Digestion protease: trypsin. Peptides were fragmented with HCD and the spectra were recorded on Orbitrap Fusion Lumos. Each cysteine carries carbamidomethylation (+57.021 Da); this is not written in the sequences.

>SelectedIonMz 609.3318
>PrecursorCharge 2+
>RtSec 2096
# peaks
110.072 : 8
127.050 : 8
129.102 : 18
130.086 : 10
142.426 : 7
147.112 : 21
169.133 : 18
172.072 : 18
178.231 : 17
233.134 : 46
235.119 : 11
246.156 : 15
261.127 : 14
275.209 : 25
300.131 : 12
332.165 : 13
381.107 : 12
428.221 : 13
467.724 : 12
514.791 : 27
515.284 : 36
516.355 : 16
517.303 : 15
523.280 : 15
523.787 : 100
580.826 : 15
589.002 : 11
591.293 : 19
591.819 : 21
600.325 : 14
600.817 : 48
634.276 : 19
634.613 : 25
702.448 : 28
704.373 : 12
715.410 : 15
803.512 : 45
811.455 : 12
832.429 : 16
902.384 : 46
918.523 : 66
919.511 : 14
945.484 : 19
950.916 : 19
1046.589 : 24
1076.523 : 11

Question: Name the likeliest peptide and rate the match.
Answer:
#1 GNQDTSVQLKK: high, 99%

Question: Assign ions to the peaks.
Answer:
  129.102 y(1)-H2O
  130.086 y(1)-NH3
  147.112 y(1)
  172.072 b(2)
  275.209 y(2)
  300.131 b(3)
  514.791 y(9)-H2O++
  515.284 y(9)-NH3++
  516.355 y(4)
  523.787 y(9)++
  580.826 y(10)++
  600.325 prec-H2O++
  600.817 prec-NH3++
  702.448 y(6)
  803.512 y(7)
  918.523 y(8)
  1046.589 y(9)

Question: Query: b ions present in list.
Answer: b2 and b3.